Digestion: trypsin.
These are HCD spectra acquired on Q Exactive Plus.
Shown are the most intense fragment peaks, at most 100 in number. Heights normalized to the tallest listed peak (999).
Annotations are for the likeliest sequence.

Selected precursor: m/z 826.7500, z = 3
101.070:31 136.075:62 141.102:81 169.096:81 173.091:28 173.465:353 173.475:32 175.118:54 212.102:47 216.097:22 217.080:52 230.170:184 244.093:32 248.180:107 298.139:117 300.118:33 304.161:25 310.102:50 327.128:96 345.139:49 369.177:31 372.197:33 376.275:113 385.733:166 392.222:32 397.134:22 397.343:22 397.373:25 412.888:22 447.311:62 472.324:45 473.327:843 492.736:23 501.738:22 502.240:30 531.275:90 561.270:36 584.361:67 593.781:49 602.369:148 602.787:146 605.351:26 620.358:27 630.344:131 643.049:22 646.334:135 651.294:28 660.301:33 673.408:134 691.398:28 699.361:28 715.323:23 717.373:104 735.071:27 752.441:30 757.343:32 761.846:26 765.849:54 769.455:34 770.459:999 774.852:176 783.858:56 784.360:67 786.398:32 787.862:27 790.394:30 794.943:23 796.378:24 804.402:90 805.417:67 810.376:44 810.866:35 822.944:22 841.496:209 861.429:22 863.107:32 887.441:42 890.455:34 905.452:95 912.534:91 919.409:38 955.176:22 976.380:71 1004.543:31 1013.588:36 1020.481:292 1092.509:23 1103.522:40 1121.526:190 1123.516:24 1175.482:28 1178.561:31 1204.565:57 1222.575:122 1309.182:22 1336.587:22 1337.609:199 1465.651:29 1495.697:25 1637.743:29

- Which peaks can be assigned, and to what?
  770.459 y5, 473.327 y2, 1020.481 b7, 841.496 y6, 1337.609 b10, 1121.526 b8, 230.170 whole tag, 385.733 y5^2, 602.369 y3, 673.408 y4, 630.344 b3, 1222.575 b9, 298.139 int PAE, 376.275 y1, 717.373 b4, 327.128 int TDQ-H2O, 905.452 b6, 912.534 y7, 531.275 b2, 804.402 b5, 169.096 int AP, 141.102 int AP-CO, 584.361 y3-H2O, 1204.565 b9-H2O, 217.080 int TD, 345.139 int TDQ, 887.441 b6-H2O, 1103.522 b8-H2O, 1013.588 y8, 786.398 b5-H2O, 244.093 int DQ, 369.177 int APAE, 101.070 immonium Q, 752.441 y5-H2O, 1465.651 b11, 1637.743 b13, 699.361 b4-H2O, 173.091 int TA, 216.097 int DQ-CO

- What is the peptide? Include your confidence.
  [TMT6plex]-WDVSSTDTTDQTAAPAEPK[TMT6plex] [0.99]

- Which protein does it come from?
  TOG domain-containing protein (CTHT_0003510, G0RZM7, Chaetomium thermophilum), residues 237 to 255.